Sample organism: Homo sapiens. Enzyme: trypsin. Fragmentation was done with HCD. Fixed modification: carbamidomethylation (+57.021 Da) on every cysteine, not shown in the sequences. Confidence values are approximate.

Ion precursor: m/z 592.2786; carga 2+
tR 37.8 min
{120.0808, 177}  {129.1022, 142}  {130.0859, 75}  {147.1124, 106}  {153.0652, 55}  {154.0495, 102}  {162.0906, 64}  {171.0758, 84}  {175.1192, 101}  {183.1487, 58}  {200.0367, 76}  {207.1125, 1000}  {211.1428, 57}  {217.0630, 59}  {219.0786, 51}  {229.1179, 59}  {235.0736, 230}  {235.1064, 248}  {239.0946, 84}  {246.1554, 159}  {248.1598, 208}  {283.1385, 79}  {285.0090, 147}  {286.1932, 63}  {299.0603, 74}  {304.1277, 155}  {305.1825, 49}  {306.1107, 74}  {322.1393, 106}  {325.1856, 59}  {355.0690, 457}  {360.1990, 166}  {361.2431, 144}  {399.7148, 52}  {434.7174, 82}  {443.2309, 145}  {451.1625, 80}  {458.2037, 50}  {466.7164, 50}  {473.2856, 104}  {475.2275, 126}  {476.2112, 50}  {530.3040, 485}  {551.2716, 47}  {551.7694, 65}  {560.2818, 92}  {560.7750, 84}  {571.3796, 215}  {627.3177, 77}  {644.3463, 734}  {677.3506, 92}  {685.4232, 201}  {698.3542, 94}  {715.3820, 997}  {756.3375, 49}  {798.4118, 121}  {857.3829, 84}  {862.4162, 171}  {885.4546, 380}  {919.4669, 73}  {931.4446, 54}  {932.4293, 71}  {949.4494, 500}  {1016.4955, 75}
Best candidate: SFSM[+15.9949]ANGLNAR 99%
Precursor error: -2.1 ppm; Matched intensity: 66%; Cleavages seen: 9 of 10; Protein: Ras-related protein Rab-40B (RAB40B, Q12829); Taxon: Homo sapiens; Order not shown by the fragments: S1-F2
Identified fragments:
m/z 120.0808: immonium F
m/z 175.1192: y1
m/z 207.1125: a2
m/z 217.0630: internal SM[+15.9949]-18
m/z 219.0786: internal M[+15.9949]A
m/z 235.0736: internal SM[+15.9949]
m/z 235.1064: b2
m/z 246.1554: y2
m/z 304.1277: b3-18
m/z 306.1107: internal SM[+15.9949]A
m/z 322.1393: b3
m/z 360.1990: y3
m/z 443.2309: y9-64^2+
m/z 451.1625: b4-18
m/z 466.7164: y9-17^2+
m/z 473.2856: y4
m/z 475.2275: y9^2+
m/z 476.2112: b5-64
m/z 530.3040: y5
m/z 560.2818: precursor-64^2+
m/z 627.3177: y6-17
m/z 644.3463: y6
m/z 698.3542: y7-17
m/z 715.3820: y7
m/z 862.4162: y8
m/z 885.4546: y9-64
m/z 931.4446: y9-18
m/z 932.4293: y9-17
m/z 949.4494: y9